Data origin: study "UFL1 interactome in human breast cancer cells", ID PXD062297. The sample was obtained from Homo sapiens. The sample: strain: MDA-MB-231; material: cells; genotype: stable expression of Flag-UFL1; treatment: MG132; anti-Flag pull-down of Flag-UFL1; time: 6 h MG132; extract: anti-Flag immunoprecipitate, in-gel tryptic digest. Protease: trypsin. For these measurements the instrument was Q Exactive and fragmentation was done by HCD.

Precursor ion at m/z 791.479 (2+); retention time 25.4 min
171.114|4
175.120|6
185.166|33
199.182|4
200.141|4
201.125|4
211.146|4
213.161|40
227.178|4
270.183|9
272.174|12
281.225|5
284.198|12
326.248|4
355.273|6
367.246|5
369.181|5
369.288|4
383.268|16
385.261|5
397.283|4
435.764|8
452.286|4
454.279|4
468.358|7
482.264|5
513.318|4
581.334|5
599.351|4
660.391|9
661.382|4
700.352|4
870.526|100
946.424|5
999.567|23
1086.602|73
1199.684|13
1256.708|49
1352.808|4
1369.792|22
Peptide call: VLLGLSEPIFQLPR
Posterior probability: 99%
Could also be: none in contention
Mods: none | Elemental formula: C75H124N18O19 | Monoisotopic mass: 1580.9290 Da | Bonds covered: 11 of 13 | Source protein: Mitofusin-1 (MFN1, Q8IWA4) | Protein's organism: Homo sapiens
What each peak is:
171.114	int LG
175.120	y1+
185.166	a2+
199.182	int LL-CO
201.125	int LS
211.146	int PI
213.161	b2+
227.178	int LL
272.174	y2+
284.198	int LLG
326.248	b3+
355.273	a4+
367.246	y3-H2O+
383.268	b4+
385.261	y3+
397.283	int LLGL
435.764	y7++
513.318	y4+
660.391	y5+
870.526	y7+
999.567	y8+
1086.602	y9+
1199.684	y10+
1256.708	y11+
1369.792	y12+